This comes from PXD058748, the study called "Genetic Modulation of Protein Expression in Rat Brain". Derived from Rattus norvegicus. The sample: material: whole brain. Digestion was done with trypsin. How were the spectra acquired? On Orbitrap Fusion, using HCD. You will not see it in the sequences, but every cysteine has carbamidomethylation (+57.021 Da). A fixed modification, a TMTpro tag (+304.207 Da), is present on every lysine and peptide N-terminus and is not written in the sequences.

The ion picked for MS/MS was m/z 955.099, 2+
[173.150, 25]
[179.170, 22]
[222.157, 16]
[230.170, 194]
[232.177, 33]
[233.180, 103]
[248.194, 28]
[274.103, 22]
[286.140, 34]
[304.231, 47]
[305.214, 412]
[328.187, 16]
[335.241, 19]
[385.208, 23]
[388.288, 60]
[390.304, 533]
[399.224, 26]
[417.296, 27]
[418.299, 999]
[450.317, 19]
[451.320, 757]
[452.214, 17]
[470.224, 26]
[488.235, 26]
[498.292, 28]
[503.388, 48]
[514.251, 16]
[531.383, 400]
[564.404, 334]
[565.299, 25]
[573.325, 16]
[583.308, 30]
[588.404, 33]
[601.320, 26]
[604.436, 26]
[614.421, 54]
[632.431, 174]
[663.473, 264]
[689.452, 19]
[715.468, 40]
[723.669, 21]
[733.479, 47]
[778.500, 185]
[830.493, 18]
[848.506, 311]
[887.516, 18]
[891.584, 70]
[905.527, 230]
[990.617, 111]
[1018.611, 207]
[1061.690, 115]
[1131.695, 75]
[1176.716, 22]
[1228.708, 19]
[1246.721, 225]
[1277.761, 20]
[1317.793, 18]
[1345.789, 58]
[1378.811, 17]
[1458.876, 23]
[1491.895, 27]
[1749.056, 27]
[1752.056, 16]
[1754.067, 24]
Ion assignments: int TDG at 274.103 | int DGL at 286.140 | whole tag at 305.214 | int IDV at 328.187 | a1 at 390.304 | int DGLI at 399.224 | b1 at 418.299 | y1 at 451.320 | a2 at 503.388 | b2 at 531.383 | y2 at 564.404 | a3 at 604.436 | b3-H2O at 614.421 | b3 at 632.431 | y3 at 663.473 | b4-H2O at 715.468 | b4 at 733.479 | y4 at 778.500 | b5-H2O at 830.493 | b5 at 848.506 | b6-H2O at 887.516 | y5 at 891.584 | b6 at 905.527 | a7 at 990.617 | b7 at 1018.611 | y7 at 1061.690 | b8 at 1131.695 | y8 at 1176.716 | b9-H2O at 1228.708 | b9 at 1246.721 | y9 at 1277.761 | a10 at 1317.793 | b10 at 1345.789 | y10 at 1378.811 | b11 at 1458.876 | y11 at 1491.895
Peptide candidates:
1. ILTTDGLIDVIK 99%
Modifications: only the fixed ones; Backbone bonds with an ion: 11 of 11; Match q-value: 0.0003; Protein's organism: Rattus norvegicus; Order not fixed by the main ion series: none